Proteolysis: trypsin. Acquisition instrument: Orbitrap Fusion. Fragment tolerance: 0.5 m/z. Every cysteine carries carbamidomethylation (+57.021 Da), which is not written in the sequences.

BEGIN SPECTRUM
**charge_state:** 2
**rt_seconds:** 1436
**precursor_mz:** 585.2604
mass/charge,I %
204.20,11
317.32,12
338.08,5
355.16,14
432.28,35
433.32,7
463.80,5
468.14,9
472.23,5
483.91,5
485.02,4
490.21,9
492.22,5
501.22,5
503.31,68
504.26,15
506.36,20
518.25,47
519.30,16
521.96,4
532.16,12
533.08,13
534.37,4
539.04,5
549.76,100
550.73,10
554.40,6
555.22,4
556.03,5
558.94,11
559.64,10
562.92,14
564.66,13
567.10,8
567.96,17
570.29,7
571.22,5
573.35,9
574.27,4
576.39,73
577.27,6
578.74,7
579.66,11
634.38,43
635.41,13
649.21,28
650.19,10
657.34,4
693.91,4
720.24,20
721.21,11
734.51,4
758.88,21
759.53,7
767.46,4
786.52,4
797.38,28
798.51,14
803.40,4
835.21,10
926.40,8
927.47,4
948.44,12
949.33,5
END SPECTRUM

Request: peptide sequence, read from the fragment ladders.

The precursor sits at m/z 585.2604 with charge 2+, so the neutral mass is 1168.506 Da.

y series (read from the C-terminus; start 19.018, water plus a proton):
y2 204.20: +185.18 = maybe A + N, or G + K/Q; order not shown
y3 317.32: +113.12 = L/I
y4 432.28: +114.96 = D
y5 503.31: +71.03 = A
y6 634.38: +131.07 = M
y7 797.38: +163.00 = Y
y8 926.40: +129.02 = E
Difference between MH+ and the last y ion: 243.11 = maybe D + K/Q, or E + N, or G + W, or R + S; order not shown

Partial sequence: (243.11 Da)EYMADL(185.18 Da). L is written for L/I.

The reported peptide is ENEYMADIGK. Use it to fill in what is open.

- EN: calculated 243.086, observed 243.11
- GK: calculated 185.116, observed 185.18
Whole peptide: calculated 1168.507 Da, measured 1168.506.

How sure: 0.99
What each peak is: 204.20 y2, 317.32 y3, 355.16 b3-H2O, 432.28 y4, 433.32 y4 isotope, 463.80 y8^2, 503.31 y5, 504.26 y5 isotope, 518.25 b4-H2O, 519.30 b4-H2O isotope, 576.39 parent-H2O^2, 634.38 y6, 635.41 y6 isotope, 649.21 b5-H2O, 720.24 b6-H2O, 721.21 b6-H2O isotope, 797.38 y7, 798.51 y7 isotope, 926.40 y8, 927.47 y8 isotope, 948.44 b8-H2O